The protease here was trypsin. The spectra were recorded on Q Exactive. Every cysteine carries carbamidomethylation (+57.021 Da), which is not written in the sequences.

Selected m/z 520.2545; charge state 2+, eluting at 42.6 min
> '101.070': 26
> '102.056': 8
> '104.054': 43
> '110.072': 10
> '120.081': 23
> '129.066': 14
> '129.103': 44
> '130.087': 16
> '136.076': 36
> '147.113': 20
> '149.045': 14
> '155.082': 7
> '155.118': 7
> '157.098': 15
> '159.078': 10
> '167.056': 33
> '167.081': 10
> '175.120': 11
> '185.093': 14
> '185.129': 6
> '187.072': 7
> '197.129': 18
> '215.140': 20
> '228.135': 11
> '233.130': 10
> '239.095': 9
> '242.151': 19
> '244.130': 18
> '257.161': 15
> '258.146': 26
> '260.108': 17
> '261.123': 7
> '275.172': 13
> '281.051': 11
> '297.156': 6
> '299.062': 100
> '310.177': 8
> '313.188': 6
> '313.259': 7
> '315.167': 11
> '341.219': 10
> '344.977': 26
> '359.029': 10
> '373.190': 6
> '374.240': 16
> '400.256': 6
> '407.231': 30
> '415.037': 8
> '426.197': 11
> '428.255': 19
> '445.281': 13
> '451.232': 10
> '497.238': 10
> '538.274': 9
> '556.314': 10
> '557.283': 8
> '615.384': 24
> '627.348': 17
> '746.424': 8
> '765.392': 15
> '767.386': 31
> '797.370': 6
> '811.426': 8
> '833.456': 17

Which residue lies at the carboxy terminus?
It is lysine (K).

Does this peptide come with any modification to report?
No, none.

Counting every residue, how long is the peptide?
8 amino acid residues.

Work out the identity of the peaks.
ion	m/z
imm Q	101.07
a1+	102.06
imm M	104.05
y1-H2O+	129.10
y1-NH3+	130.09
imm Y	136.08
y1+	147.11
a2+	215.14
y4-NH3++	261.12
y2+	310.18
y3+	407.23
y4+	538.27
y6+	797.37

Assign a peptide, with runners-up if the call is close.
EIMQMPYK
Match probability: 0.99
Close rivals: n/a

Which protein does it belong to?
Carbohydrate ABC transporter permease (FUT82_02945, A0AAE6IRV0, Treponema phagedenis), residues 42 to 49 (not unique: other genes encoding it, 1).

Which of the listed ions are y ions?
y1, y2, y3, y4 and y6.

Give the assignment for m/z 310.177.
The annotation at m/z 310.177 is y2+, which stands for the last 2 residues (YK), charge 1+.